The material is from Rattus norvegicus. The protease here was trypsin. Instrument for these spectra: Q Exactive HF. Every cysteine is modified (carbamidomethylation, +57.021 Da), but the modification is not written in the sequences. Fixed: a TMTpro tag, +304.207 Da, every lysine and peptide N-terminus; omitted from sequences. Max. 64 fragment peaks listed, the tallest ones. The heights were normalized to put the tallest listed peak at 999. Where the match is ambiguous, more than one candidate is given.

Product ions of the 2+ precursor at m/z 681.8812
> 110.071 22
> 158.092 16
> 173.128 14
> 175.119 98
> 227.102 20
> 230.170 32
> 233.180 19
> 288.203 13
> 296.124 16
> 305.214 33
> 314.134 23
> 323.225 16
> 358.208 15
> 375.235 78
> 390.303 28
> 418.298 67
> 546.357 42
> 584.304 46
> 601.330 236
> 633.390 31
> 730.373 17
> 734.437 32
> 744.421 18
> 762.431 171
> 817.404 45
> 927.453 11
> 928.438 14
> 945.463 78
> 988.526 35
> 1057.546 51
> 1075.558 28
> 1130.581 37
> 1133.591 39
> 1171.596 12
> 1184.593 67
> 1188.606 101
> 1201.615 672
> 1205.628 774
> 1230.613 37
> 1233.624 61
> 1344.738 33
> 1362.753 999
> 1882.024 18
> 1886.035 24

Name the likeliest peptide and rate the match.
#1 LQSEPESIR (99%)

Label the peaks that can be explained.
175.119  y1 +R
288.203  y2 +I
375.235  y3 +S
601.330  y5 +PE
730.373  y6 +E
817.404  y7 +S
945.463  y8 +Q
418.298  b1 +L
546.357  b2 +Q
633.390  b3 +S
762.431  b4 +E
988.526  b6 +PE
1075.558  b7 +S
158.092  y1-NH3
358.208  y3-NH3
584.304  y5-NH3
927.453  y8-H2O
928.438  y8-NH3
744.421  b4-H2O
1057.546  b7-H2O
390.303  a1
734.437  a4
1362.753  p
296.124  int. SEP-H2O
314.134  int. SEP
305.214  intact tag

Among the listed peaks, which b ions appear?
b1, b2, b3, b4, b6 and b7.

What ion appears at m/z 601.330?
m/z 601.330 is assigned as y5, that is, the last 5 residues (PESIR), charge 1+.

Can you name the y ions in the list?
y1, y2, y3, y5, y6, y7 and y8.

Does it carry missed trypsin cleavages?
Count: 0.